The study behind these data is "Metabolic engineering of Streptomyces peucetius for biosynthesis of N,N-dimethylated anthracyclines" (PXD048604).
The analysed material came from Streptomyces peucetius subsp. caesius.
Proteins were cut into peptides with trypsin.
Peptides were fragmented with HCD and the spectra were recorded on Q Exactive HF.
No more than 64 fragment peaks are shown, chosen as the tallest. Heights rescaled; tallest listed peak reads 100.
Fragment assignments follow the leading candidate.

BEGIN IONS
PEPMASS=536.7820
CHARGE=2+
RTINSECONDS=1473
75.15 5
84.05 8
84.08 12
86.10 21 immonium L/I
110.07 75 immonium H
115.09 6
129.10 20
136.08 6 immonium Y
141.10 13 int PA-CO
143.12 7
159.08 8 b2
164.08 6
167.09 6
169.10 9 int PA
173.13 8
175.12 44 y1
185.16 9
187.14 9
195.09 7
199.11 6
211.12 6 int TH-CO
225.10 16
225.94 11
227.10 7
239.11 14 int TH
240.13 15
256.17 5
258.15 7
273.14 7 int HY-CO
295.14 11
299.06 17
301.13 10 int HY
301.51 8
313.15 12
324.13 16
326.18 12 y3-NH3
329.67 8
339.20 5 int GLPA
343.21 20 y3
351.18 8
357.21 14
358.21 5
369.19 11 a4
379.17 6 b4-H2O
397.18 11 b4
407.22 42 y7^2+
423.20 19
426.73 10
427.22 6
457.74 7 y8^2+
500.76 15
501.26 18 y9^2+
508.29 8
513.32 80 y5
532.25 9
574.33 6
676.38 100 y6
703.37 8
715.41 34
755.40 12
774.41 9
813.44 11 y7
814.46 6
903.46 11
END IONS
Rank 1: ASTHYGLPAR
Conf.: very high
Competing matches: n/a
Error: +3.1 ppm; Bond coverage: 7 of 9; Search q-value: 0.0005; Order not shown by the fragments: G6-L7, P8-A9